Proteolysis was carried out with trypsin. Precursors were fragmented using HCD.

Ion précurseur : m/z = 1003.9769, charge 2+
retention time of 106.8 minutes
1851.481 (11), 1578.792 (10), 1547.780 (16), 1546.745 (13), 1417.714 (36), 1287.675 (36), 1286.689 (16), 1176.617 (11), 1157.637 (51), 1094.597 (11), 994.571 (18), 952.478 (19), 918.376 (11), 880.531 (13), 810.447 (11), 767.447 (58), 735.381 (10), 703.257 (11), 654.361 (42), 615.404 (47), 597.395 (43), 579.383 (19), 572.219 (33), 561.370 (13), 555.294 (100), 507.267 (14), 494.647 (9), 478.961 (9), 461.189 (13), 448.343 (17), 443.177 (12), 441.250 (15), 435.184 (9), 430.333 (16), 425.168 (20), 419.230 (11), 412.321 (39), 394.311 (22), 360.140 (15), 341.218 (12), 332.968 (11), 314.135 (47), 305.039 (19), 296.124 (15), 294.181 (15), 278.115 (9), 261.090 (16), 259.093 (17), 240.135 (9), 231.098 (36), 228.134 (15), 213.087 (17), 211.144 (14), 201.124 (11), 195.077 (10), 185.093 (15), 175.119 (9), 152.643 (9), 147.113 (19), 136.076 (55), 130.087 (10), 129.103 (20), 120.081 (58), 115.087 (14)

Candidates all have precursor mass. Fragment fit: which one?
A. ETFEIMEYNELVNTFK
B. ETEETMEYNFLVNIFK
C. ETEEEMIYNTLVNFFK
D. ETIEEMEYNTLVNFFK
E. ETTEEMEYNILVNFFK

Selected: E, ETTEEMEYNILVNFFK.

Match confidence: confident
Fragment matches: 147.113 is y1; 294.181 is y2; 441.250 is y3; 555.294 is y4; 654.361 is y5; 767.447 is y6; 880.531 is y7; 994.571 is y8; 1157.637 is y9; 1286.689 is y10; 1417.714 is y11; 231.098 is b2; 461.189 is b4; 129.103 is y1-H2O; 130.087 is y1-NH3; 213.087 is b2-H2O; 314.135 is b3-H2O; 443.177 is b4-H2O; 572.219 is b5-H2O; 703.257 is b6-H2O; 228.134 is NI internal; 259.093 is EE internal; 261.090 is EM internal; 278.115 is YN internal; 341.218 is NIL internal; 360.140 is TEE internal; 120.081 is imm. F; 136.076 is imm. Y